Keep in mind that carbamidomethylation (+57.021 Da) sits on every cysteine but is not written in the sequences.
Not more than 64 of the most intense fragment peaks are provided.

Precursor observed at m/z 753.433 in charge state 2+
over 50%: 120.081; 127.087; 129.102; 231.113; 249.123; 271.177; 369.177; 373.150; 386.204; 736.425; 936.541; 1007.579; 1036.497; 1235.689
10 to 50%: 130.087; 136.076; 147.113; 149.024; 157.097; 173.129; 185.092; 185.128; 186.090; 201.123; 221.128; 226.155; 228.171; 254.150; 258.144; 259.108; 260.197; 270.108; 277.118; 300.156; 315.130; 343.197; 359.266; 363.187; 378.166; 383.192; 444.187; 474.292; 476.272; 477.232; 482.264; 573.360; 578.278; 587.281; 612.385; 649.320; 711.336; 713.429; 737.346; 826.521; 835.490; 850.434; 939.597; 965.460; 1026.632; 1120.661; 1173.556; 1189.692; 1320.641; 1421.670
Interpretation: VK(+43.01)DLATVYVDVLK (prob. 80%); else (+43.01)-VKDLATVYVDVLK (prob. 10%)
Protein: Apolipoprotein A-I (APOA1, P02647)
Peak identities under the best match: 129.102 = y1-H2O, 130.087 = y1-NH3, 136.076 = Y immonium, 147.113 = y1, 254.150 = b2-NH3, 260.197 = y2, 271.177 = b2, 300.156 = internal-DLA, 359.266 = y3, 369.177 = b3-NH3, 378.166 = internal-YVD, 386.204 = b3, 474.292 = y4, 477.232 = internal-VYVD, 482.264 = b4-NH3, 573.360 = y5, 736.425 = y6, 835.490 = y7, 936.541 = y8, 1007.579 = y9, 1120.661 = y10, 1235.689 = y11

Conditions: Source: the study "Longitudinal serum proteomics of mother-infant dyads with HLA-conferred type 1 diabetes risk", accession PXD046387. The sample material stems from Homo sapiens. Sample details: material: serum; clinical group: HLA-conferred type 1 diabetes risk; time: time of delivery. enzyme=trypsin. Tandem mass spectra were obtained on Q Exactive HF by means of HCD fragmentation.